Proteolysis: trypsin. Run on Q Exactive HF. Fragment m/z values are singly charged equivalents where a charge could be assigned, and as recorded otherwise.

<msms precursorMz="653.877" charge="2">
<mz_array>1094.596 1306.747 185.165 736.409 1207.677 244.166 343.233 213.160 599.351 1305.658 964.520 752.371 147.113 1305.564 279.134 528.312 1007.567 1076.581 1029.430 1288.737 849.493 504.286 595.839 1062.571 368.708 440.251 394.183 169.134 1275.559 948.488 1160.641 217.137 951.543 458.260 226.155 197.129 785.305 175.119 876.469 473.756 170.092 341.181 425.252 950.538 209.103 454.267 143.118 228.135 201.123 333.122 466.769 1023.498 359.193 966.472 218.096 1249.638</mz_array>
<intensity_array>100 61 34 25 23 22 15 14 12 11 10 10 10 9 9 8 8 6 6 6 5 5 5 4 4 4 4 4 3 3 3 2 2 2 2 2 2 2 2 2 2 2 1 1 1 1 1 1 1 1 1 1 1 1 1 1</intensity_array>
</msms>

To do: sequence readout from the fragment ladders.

Taking the precursor at m/z 653.877 with its charge of 2+, we get a neutral mass of 1305.739 Da.

From the C-terminus, the y series, with water plus one proton (19.018) as its origin:
y1 147.113: +128.095 = K
y3 343.233: +196.120 = a gap that fits P + V (order open)
y5 528.312: +185.079 = a gap that fits A + N, or G + Q (order open)
y6 599.351: +71.039 = A
y7 736.409: +137.058 = H
y8 849.493: +113.084 = L/I
y9 950.538: +101.045 = T
y10 1007.567: +57.029 = G
y11 1094.596: +87.029 = S
y12 1207.677: +113.081 = L/I
Whole peptide (MH+) minus the last y ion: 99.07 = V

b ions: N-terminus first, starting mass one proton (1.007):
b2 213.160: +212.153 = a gap that fits L/I + V (order open)
b ion 458.260: +245.100 = a gap that fits M + N (order open)
b ion 964.520: +506.260 = unidentified residues
b ion 1160.641: +196.121 = a gap that fits P + V (order open)
From the last b ion to the whole peptide (MH+ - H2O): 128.10 = K

Together the steps give VLSGTLHA<185.079><196.121>K, with each open stretch written as its mass. L is written for L/I.

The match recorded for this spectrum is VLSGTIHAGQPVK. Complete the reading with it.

185.079 = GQ (calculated 185.080)
196.121 = PV (calculated 196.121)
The peptide's calculated mass is 1305.740 Da.

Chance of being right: 0.99
Identified fragments:
m/z 1094.596: y11
m/z 1306.747: prec
m/z 185.165: a2
m/z 736.409: y7
m/z 1207.677: y12
m/z 343.233: y3
m/z 213.160: b2
m/z 599.351: y6
m/z 964.520: b10
m/z 147.113: y1
m/z 528.312: y5
m/z 1007.567: y10
m/z 1076.581: y11-H2O
m/z 849.493: y8
m/z 504.286: y10^2+
m/z 368.708: y7^2+
m/z 440.251: b5-H2O
m/z 394.183: internal HAGQ
m/z 169.134: internal PV-CO
m/z 1160.641: b12
m/z 458.260: b5
m/z 197.129: internal PV
m/z 473.756: b10-H2O^2+
m/z 425.252: y8^2+
m/z 950.538: y9
m/z 209.103: internal HA
m/z 454.267: y4-NH3
m/z 201.123: internal LS
m/z 466.769: y9-H2O^2+
m/z 359.193: internal LSGT